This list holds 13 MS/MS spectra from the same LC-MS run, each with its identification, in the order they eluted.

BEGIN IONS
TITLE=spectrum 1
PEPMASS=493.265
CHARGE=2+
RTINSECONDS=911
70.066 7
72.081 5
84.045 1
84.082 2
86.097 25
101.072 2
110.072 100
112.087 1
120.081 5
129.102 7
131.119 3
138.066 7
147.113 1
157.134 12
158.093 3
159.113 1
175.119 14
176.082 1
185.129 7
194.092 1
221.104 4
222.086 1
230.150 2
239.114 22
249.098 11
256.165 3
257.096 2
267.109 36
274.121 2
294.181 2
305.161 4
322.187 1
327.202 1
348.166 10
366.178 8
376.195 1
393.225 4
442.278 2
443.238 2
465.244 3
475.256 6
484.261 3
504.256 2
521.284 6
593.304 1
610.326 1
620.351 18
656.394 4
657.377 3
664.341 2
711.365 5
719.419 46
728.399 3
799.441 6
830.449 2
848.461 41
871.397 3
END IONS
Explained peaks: 175.119 (y1+); 322.187 (y2+); 393.225 (y3+); 521.284 (y4+); 620.351 (y5+); 719.419 (y6+); 848.461 (y7+); 267.109 (b2+); 366.178 (b3+); 465.244 (b4+); 593.304 (b5+); 664.341 (b6+); 158.093 (y1-NH3+); 305.161 (y2-NH3+); 376.195 (y3-NH3+); 504.256 (y4-NH3+); 830.449 (y7-H2O+); 249.098 (b2-H2O+); 348.166 (b3-H2O+); 239.114 (a2+); 484.261 (prec-H2O++); 327.202 (internal-VVQ); 72.081 (V immonium); 84.045 (E-H2O immonium); 101.072 (Q immonium); 110.072 (H immonium); 112.087 (R-NH3 immonium); 120.081 (F immonium)
Putative peptide: HEVVQAFR - high, 99%
Modified residues: none
Intensity explained: 74%
Protein match: Nucleolar complex protein 2 homolog (NOC2L, Q9Y3T9)
Residues: 171-178

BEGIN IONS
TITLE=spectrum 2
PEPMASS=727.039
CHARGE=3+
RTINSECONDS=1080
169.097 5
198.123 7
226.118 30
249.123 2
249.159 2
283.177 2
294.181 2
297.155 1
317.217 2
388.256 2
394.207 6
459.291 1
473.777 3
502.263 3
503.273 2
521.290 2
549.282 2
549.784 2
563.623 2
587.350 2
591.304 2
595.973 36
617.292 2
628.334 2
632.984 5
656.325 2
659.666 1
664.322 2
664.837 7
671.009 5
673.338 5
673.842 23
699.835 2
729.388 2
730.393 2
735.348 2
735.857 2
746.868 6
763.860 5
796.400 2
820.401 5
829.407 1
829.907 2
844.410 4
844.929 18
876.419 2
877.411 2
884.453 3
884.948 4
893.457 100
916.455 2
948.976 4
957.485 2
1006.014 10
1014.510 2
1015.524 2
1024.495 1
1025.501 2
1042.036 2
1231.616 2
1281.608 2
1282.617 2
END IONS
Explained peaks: 317.217 (y3+); 388.256 (y4+); 459.291 (y5+); 587.350 (y7+); 294.181 (y7++); 876.419 (y9+); 746.868 (y14++); 796.400 (y15++); 844.929 (y16++); 893.457 (y17++); 957.485 (y18++); 1006.014 (y19++); 671.009 (y19+++); 169.097 (b2+); 394.207 (b4+); 884.453 (y17-H2O++); 884.948 (y17-NH3++); 948.976 (y18-NH3++); 198.123 (internal-PQ-CO); 226.118 (internal-PQ); 297.155 (internal-APQ)
Putative peptide: PAPQPPVPRPEHC(+57.02)EGAAAGLK - high, 99%
Modified residues: carbamidomethylation on C13
Intensity explained: 58%
Protein match: Protein ZNRD2 (ZNRD2, O60232)
Residues: 113-133

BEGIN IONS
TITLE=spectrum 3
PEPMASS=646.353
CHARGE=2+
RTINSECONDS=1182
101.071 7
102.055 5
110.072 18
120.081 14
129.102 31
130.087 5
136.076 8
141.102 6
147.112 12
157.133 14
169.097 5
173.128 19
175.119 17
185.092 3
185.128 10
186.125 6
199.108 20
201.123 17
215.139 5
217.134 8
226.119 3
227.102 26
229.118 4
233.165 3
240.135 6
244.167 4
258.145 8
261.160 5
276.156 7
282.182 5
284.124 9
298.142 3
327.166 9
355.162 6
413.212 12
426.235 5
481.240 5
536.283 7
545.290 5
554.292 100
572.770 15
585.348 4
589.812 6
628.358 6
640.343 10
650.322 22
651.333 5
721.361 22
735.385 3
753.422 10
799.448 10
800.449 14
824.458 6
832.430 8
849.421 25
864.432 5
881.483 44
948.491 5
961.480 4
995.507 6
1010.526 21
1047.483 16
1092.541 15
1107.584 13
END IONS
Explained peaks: 147.112 (y1+); 276.156 (y2+); 413.212 (y3+); 640.343 (y5+); 753.422 (y6+); 824.458 (y7+); 881.483 (y8+); 1010.526 (y9+); 1107.584 (y10+); 554.292 (y10++); 589.812 (y11++); 185.128 (b2+); 282.182 (b3+); 129.102 (y1-H2O+); 130.087 (y1-NH3+); 258.145 (y2-H2O+); 545.290 (y10-H2O++); 157.133 (a2+); 141.102 (internal-AP-CO); 169.097 (internal-AP); 199.108 (internal-PE-CO); 227.102 (internal-PE); 284.124 (internal-PEG); 298.142 (internal-APE); 355.162 (internal-APEG); 102.055 (E immonium); 110.072 (H immonium)
Putative peptide: LAPEGALNIHEK - high, 99%
Modified residues: none
Intensity explained: 55%
Protein match: Phosphatidylinositol transfer protein alpha isoform (PITPNA, Q00169)
Residues: 75-86

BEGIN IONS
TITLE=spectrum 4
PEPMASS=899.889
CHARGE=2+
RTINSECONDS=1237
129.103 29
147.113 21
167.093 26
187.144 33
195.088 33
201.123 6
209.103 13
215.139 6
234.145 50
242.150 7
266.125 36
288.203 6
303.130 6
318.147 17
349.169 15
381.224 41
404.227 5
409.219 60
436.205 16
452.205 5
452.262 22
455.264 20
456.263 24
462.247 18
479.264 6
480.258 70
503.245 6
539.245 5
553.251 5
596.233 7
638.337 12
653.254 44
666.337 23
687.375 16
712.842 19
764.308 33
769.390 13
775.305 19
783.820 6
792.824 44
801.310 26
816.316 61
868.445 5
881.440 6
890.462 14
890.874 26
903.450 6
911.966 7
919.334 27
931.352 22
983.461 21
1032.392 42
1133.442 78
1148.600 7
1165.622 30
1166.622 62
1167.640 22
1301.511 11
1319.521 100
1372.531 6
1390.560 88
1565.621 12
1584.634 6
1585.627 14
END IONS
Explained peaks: 147.113 (y1+); 234.145 (y2+); 349.169 (y3+); 436.205 (y4+); 596.233 (y5+); 653.254 (y6+); 816.316 (y7+); 931.352 (y8+); 1032.392 (y9+); 1133.442 (y10+); 1319.521 (y11+); 1390.560 (y12+); 764.308 (y13++); 1584.634 (y14+); 792.824 (y14++); 215.139 (b2+); 409.219 (b4+); 480.258 (b5+); 666.337 (b6+); 983.461 (b9+); 1565.621 (b14+); 129.103 (y1-H2O+); 1301.511 (y11-H2O+); 783.820 (y14-H2O++); 462.247 (b5-H2O+); 187.144 (a2+); 381.224 (a4+); 452.262 (a5+); 890.874 (prec-H2O++); 167.093 (internal-GH-CO); 195.088 (internal-GH); 209.103 (internal-HA); 266.125 (internal-GHA); 452.205 (internal-GHAW)
Putative peptide: TIGHAWTTDYGC(+57.02)SDSK - high, 99%
Modified residues: carbamidomethylation on C12
Intensity explained: 72%
Protein match: Prolyl endopeptidase (PREP, P48147)
Residues: 590-605

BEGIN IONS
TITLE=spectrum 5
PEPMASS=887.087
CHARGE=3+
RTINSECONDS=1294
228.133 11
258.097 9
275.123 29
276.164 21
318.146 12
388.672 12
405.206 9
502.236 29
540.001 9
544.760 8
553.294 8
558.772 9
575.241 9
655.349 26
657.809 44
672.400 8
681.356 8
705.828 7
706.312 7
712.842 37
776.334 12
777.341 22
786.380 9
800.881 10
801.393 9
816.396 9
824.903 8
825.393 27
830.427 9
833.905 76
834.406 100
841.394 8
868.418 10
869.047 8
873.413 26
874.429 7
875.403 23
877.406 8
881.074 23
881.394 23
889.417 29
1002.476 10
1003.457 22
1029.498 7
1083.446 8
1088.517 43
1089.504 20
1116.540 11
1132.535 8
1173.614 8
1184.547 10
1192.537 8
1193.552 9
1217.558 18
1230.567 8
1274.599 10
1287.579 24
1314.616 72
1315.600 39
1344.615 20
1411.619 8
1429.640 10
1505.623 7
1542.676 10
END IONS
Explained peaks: 276.164 (y2+); 405.206 (y3+); 655.349 (y5+); 786.380 (y6+); 873.413 (y7+); 1088.517 (y9+); 544.760 (y9++); 1217.558 (y10+); 1314.616 (y11+); 657.809 (y11++); 1542.676 (y13+); 1192.537 (y21++); 275.123 (b2+); 776.334 (b7+); 388.672 (b7++); 889.417 (b8+); 1003.457 (b9+); 502.236 (b9++); 1116.540 (b10+); 558.772 (b10++); 1230.567 (b11+); 1344.615 (b12+); 1411.619 (y12-NH3+); 705.828 (y12-H2O++); 706.312 (y12-NH3++); 712.842 (b13-NH3++); 777.341 (b14-NH3++); 881.074 (prec-NH3+++); 228.133 (internal-IN)
Putative peptide: HHNQSTAINLNNPESQSMHLETR selected as M+1 - fairly high, 90%
Modified residues: none
Intensity explained: 51%
Protein match: Eukaryotic translation initiation factor 3 subunit A (EIF3A, Q14152)
Residues: 211-233

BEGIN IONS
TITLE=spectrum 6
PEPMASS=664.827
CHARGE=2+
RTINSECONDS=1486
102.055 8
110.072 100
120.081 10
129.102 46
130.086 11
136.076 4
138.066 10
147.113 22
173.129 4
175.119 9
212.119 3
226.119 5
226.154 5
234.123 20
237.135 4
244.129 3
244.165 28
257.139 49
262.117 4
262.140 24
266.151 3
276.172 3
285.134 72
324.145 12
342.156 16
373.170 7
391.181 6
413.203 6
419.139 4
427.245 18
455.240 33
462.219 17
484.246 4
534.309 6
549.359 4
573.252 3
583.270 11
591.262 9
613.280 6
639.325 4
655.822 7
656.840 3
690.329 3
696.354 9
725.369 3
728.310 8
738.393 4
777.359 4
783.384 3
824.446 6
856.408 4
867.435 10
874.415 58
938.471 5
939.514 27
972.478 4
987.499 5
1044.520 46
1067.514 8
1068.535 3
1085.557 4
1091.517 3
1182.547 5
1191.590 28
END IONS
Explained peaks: 147.113 (y1+); 262.140 (y2+); 391.181 (y3+); 462.219 (y4+); 591.262 (y5+); 690.329 (y6+); 777.359 (y7+); 874.415 (y8+); 987.499 (y9+); 1044.520 (y10+); 1191.590 (y11+); 285.134 (b2+); 342.156 (b3+); 455.240 (b4+); 639.325 (b6+); 738.393 (b7+); 867.435 (b8+); 938.471 (b9+); 1067.514 (b10+); 1182.547 (b11+); 129.102 (y1-H2O+); 130.086 (y1-NH3+); 244.129 (y2-H2O+); 373.170 (y3-H2O+); 573.252 (y5-H2O+); 856.408 (y8-H2O+); 324.145 (b3-H2O+); 257.139 (a2+); 427.245 (a4+); 655.822 (prec-H2O++); 413.203 (internal-PSVE); 613.280 (internal-PSVEAE); 102.055 (E immonium); 110.072 (H immonium); 120.081 (F immonium)
Putative peptide: HFGLPSVEAEDK - high, 99%
Modified residues: none
Intensity explained: 77%
Protein match: AP-1 complex subunit mu-1 (AP1M1, Q9BXS5)
Residues: 359-370

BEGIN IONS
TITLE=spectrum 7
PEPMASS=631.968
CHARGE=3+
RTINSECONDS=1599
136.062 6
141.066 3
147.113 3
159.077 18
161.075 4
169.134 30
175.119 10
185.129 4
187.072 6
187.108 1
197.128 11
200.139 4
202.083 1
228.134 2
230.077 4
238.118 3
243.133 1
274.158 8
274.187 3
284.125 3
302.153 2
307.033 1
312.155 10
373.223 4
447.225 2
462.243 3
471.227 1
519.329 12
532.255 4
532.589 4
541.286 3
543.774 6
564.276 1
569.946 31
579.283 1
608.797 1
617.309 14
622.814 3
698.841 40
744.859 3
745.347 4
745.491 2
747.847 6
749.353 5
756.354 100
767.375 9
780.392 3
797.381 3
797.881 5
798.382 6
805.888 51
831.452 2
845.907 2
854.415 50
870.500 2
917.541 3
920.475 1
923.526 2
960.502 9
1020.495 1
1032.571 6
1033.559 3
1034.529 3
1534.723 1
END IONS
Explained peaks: 175.119 (y1+); 541.286 (y4+); 767.375 (y6+); 462.243 (y7++); 543.774 (y8++); 617.309 (y9++); 698.841 (y10++); 756.354 (y11++); 805.888 (y12++); 854.415 (y13++); 569.946 (y13+++); 187.072 (b2+); 284.125 (b3+); 608.797 (y9-NH3++); 747.847 (y11-NH3++); 797.381 (y12-NH3++); 845.907 (y13-NH3++); 159.077 (a2+); 169.134 (internal-PV-CO); 197.128 (internal-PV); 312.155 (internal-PVD); 797.881 (y12-NH3++ iso1); 798.382 (y12-NH3++ iso2)
Putative peptide: DAPVDYFYRPETQHR - high, 99%
Modified residues: none
Intensity explained: 76%
Protein match: General transcription factor 3C polypeptide 5 (GTF3C5, Q9Y5Q8)
Residues: 177-191

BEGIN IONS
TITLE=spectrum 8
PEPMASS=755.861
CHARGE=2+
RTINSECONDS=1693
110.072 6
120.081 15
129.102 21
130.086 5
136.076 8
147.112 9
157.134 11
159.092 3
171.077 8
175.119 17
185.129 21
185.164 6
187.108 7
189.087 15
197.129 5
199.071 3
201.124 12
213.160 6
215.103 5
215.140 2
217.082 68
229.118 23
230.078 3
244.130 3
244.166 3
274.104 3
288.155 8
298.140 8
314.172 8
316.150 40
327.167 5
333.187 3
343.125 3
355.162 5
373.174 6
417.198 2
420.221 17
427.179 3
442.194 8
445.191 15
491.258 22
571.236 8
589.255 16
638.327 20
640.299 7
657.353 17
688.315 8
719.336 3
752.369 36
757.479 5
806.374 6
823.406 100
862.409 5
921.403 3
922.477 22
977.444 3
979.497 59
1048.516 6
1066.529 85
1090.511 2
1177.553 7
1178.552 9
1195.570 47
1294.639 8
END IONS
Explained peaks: 175.119 (y1+); 333.187 (y3+); 420.221 (y4+); 491.258 (y5+); 638.327 (y6+); 752.369 (y7+); 823.406 (y8+); 922.477 (y9+); 979.497 (y10+); 1066.529 (y11+); 1195.570 (y12+); 1294.639 (y13+); 217.082 (b2+); 316.150 (b3+); 445.191 (b4+); 688.315 (b7+); 806.374 (y8-NH3+); 1048.516 (y11-H2O+); 1177.553 (y12-H2O+); 199.071 (b2-H2O+); 298.140 (b3-H2O+); 427.179 (b4-H2O+); 571.236 (b6-H2O+); 189.087 (a2+); 288.155 (a3+); 417.198 (a4+); 187.108 (internal-DV-CO); 201.124 (internal-VE-CO); 215.103 (internal-DV); 229.118 (internal-VE); 244.130 (internal-SGV); 274.104 (internal-ESG); 373.174 (internal-VESG); 120.081 (F immonium); 1178.552 (y12-H2O+ iso1)
Putative peptide: TDVESGVANFASSAR - high, 99%
Modified residues: none
Intensity explained: 77%
Protein match: cAMP-dependent protein kinase inhibitor beta (PKIB, Q9C010)
Residues: 9-23

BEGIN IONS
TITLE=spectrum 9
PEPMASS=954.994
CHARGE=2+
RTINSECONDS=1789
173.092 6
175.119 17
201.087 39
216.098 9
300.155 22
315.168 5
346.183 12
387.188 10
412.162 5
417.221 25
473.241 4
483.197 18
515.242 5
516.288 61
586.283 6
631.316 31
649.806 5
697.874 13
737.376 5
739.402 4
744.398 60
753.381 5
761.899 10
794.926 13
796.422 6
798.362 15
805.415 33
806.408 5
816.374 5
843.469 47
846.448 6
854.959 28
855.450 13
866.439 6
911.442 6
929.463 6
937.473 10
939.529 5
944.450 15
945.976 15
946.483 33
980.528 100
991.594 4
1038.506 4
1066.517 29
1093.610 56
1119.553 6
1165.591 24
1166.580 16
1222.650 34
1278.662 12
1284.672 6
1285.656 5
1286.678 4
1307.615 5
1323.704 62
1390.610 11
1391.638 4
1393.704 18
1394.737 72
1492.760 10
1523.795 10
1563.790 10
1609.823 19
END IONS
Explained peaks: 175.119 (y1+); 346.183 (y3+); 417.221 (y4+); 516.288 (y5+); 631.316 (y6+); 744.398 (y7+); 843.469 (y8+); 980.528 (y9+); 1093.610 (y10+); 1222.650 (y11+); 1323.704 (y12+); 1394.737 (y13+); 697.874 (y13++); 761.899 (y14++); 1609.823 (y15+); 805.415 (y15++); 854.959 (y16++); 201.087 (b2+); 300.155 (b3+); 387.188 (b4+); 515.242 (b5+); 586.283 (b6+); 816.374 (b8+); 929.463 (b9+); 1066.517 (b10+); 1165.591 (b11+); 1278.662 (b12+); 1393.704 (b13+); 1492.760 (b14+); 1563.790 (b15+); 753.381 (y14-NH3++); 796.422 (y15-H2O++); 846.448 (y16-NH3++); 798.362 (b8-H2O+); 911.442 (b9-H2O+); 173.092 (a2+); 945.976 (prec-H2O++); 946.483 (prec-NH3++); 216.098 (internal-SQ); 315.168 (internal-VSQ)
Putative peptide: AEVSQATELHVLDVAGNR - high, 99%
Modified residues: none
Intensity explained: 84%
Protein match: Leucine-rich repeat-containing protein 1 (LRRC1, Q9BTT6)
Residues: 352-369

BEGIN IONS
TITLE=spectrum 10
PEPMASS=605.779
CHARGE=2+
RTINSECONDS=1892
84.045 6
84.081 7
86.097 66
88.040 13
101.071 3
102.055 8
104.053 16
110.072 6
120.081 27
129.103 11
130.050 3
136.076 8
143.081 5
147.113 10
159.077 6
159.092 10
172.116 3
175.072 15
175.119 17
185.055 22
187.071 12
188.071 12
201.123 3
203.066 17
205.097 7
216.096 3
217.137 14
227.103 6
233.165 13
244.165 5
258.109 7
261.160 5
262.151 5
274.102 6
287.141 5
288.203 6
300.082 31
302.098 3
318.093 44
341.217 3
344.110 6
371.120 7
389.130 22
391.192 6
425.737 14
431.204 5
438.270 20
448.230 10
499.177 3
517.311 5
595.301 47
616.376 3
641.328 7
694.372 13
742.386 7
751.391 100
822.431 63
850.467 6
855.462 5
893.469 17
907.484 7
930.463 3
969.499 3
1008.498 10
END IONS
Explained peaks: 175.119 (y1+); 288.203 (y2+); 448.230 (y3+); 595.301 (y4+); 694.372 (y5+); 751.391 (y6+); 822.431 (y7+); 893.469 (y8+); 1008.498 (y9+); 203.066 (b2+); 318.093 (b3+); 389.130 (b4+); 431.204 (y3-NH3+); 185.055 (b2-H2O+); 300.082 (b3-H2O+); 371.120 (b4-H2O+); 499.177 (b6-H2O+); 88.040 (a1+); 175.072 (a2+); 143.081 (internal-AA); 159.077 (internal-DA-CO); 187.071 (internal-DA); 258.109 (internal-DAA); 274.102 (internal-SDA); 86.097 (L/I immonium); 120.081 (F immonium)
Putative peptide: DSDAAGVFC(+57.02)IR - high, 99%
Modified residues: carbamidomethylation on C9
Intensity explained: 69%
Protein match: DNA-directed RNA polymerase I subunit RPA43 (POLR1F, Q3B726)
Residues: 185-195

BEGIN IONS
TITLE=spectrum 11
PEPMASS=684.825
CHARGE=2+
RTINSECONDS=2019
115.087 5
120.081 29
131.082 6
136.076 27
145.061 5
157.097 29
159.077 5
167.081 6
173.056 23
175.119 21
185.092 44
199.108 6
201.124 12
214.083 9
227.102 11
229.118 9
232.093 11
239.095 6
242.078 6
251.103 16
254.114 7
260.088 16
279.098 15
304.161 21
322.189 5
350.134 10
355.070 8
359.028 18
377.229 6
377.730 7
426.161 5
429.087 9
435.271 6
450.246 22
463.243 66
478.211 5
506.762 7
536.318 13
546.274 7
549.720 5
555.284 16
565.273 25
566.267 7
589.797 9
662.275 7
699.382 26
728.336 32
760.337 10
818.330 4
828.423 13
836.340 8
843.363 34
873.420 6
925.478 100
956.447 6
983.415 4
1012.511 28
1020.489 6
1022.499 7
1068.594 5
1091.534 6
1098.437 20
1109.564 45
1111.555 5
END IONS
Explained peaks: 175.119 (y1+); 322.189 (y2+); 435.271 (y3+); 536.318 (y4+); 699.382 (y5+); 828.423 (y6+); 925.478 (y7+); 463.243 (y7++); 1012.511 (y8+); 506.762 (y8++); 1109.564 (y9+); 555.284 (y9++); 173.056 (b2+); 260.088 (b3+); 546.274 (y9-H2O++); 589.797 (y10-H2O++); 242.078 (b3-H2O+); 426.161 (b5-H2O+); 145.061 (a2+); 232.093 (a3+); 157.097 (internal-SP-CO); 167.081 (internal-SP-H2O); 185.092 (internal-SP); 199.108 (internal-PE-CO); 227.102 (internal-PE); 120.081 (F immonium); 136.076 (Y immonium)
Putative peptide: DGSPSPEYTLFR - high, 99%
Modified residues: none
Intensity explained: 60%
Protein match: Basal cell adhesion molecule (BCAM, P50895)
Residues: 294-305

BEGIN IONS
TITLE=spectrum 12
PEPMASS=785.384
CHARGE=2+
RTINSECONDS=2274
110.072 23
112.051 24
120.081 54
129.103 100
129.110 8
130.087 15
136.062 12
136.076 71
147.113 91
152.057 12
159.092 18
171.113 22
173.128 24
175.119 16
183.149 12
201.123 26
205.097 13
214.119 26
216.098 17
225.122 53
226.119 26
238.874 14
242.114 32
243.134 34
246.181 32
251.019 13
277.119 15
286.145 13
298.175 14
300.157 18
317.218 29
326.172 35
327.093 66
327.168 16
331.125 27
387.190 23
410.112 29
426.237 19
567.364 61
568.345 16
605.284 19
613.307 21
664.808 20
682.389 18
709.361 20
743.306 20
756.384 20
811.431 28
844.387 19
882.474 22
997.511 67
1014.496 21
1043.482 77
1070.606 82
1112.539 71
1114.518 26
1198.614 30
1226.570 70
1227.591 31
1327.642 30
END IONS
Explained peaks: 147.113 (y1+); 246.181 (y2+); 317.218 (y3+); 567.364 (y5+); 682.389 (y6+); 811.431 (y7+); 997.511 (y8+); 1112.539 (y9+); 1226.570 (y10+); 1327.642 (y11+); 243.134 (b2+); 129.103 (y1-H2O+); 130.087 (y1-NH3+); 605.284 (y10-NH3++); 225.122 (b2-H2O+); 326.172 (b3-H2O+); 331.125 (internal-TND); 110.072 (H immonium); 159.092 (W immonium)
Putative peptide: (+42.01)-SLTNDWEDHLAVK - high, 99%
Modified residues: acetylation on the N-terminus
Intensity explained: 44%

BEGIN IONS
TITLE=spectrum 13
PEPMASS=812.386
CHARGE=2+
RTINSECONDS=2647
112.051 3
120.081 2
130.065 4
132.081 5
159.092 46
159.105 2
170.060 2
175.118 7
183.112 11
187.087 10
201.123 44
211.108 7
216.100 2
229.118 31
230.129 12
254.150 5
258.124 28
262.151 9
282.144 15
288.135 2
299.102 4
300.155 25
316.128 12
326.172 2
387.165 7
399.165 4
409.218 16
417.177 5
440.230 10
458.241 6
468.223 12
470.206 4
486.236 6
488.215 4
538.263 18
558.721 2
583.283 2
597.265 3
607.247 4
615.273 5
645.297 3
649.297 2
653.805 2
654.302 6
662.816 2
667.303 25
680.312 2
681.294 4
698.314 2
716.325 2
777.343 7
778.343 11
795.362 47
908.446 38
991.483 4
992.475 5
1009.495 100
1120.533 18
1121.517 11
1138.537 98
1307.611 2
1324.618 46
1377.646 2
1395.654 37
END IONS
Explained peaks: 175.118 (y1+); 262.151 (y2+); 409.218 (y3+); 538.263 (y4+); 667.303 (y5+); 795.362 (y6+); 908.446 (y7+); 1009.495 (y8+); 1138.537 (y9+); 1324.618 (y10+); 662.816 (y10++); 1395.654 (y11+); 229.118 (b2+); 300.155 (b3+); 486.236 (b4+); 615.273 (b5+); 716.325 (b6+); 649.297 (y5-H2O+); 778.343 (y6-NH3+); 991.483 (y8-H2O+); 992.475 (y8-NH3+); 1120.533 (y9-H2O+); 1121.517 (y9-NH3+); 653.805 (y10-H2O++); 654.302 (y10-NH3++); 1377.646 (y11-H2O+); 211.108 (b2-H2O+); 282.144 (b3-H2O+); 468.223 (b4-H2O+); 597.265 (b5-H2O+); 698.314 (b6-H2O+); 201.123 (a2+); 458.241 (a4+); 230.129 (internal-AW-CO); 258.124 (internal-AW); 288.135 (internal-WE-CO); 316.128 (internal-WE); 387.165 (internal-AWE); 399.165 (internal-WET-H2O); 417.177 (internal-WET); 488.215 (internal-AWET); 120.081 (F immonium); 159.092 (W immonium)
Putative peptide: EVAWETLQEEFSR - high, 99%
Modified residues: none
Intensity explained: 90%
Protein match: Dynamin-like GTPase OPA1, mitochondrial (OPA1, O60313)
Residues: 671-683

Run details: Taxonomy: Homo sapiens. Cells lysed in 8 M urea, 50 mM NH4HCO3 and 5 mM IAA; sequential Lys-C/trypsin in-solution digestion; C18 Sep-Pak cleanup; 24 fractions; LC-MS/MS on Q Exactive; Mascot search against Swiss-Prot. The sample: run type: fraction series; strain: Hep3B; material: cells; health: hepatocellular carcinoma; method: Q Exactive, data-dependent LC-MS/MS; fraction: fraction 2. Dissociation method: HCD.